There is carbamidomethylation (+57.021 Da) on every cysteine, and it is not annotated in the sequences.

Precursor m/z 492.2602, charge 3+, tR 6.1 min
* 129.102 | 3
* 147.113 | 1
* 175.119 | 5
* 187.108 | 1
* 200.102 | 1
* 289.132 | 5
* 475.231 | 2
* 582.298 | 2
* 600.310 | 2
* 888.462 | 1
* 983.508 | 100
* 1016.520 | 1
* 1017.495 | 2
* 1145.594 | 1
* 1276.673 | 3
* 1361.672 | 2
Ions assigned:
  147.113 y1 +K
  888.462 y7
  1017.495 y8 +E
  1145.594 y9 +K
  1361.672 y11 +SE
  129.102 y1-H2O
Ranking:
1. LSEKEEEIQELK, probability 0.90
Chemical formula: C63H107N15O25 | Error: +1.7 ppm | Explained intensity: 8% | Bonds covered: 5 of 11 | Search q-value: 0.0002

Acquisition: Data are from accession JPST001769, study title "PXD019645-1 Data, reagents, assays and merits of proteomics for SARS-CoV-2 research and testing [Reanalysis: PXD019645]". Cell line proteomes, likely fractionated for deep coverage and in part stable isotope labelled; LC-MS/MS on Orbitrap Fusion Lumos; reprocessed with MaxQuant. The digesting enzyme was trypsin. These spectra were measured on Orbitrap Fusion Lumos.